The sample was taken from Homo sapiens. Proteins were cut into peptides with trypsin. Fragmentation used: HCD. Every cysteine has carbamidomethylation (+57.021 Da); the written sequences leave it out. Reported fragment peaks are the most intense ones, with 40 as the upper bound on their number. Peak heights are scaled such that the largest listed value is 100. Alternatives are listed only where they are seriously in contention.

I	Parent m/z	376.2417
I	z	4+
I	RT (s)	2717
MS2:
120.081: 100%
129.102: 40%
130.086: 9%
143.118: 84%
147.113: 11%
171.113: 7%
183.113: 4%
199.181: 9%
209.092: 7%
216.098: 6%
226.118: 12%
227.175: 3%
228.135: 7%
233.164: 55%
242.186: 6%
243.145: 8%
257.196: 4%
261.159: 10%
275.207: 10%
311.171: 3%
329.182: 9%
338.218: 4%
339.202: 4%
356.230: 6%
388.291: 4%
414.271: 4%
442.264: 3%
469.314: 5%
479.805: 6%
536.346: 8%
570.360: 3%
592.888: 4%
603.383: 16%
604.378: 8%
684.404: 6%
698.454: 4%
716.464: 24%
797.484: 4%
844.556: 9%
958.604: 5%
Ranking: {"GIFLINKLSQIKK": "high"}
Chemical formula: C71H124N18O17
Theoretical neutral mass: 1500.9392 Da
Share of listed intensity explained: 90%
Taxon: Homo sapiens
Peaks accounted for:
- 147.113: y(1)
- 275.207: y(2)
- 388.291: y(3)
- 603.383: y(5)
- 716.464: y(6)
- 844.556: y(7)
- 958.604: y(8)
- 479.805: y(8)++
- 536.346: y(9)++
- 592.888: y(10)++
- 171.113: b(2)
- 129.102: y(1)-H2O
- 130.086: y(1)-NH3
- 257.196: y(2)-H2O
- 698.454: y(6)-H2O
- 414.271: y(7)-NH3++
- 143.118: a(2)
- 199.181: LI-CO internal
- 216.098: SQ internal
- 227.175: LI internal
- 228.135: IN internal
- 233.164: IF-CO internal
- 242.186: KL internal
- 243.145: NK internal
- 261.159: IF internal
- 311.171: LSQ-H2O internal
- 329.182: LSQ internal
- 356.230: INK internal
- 442.264: LSQI internal
- 469.314: LINK internal
- 120.081: imm(F)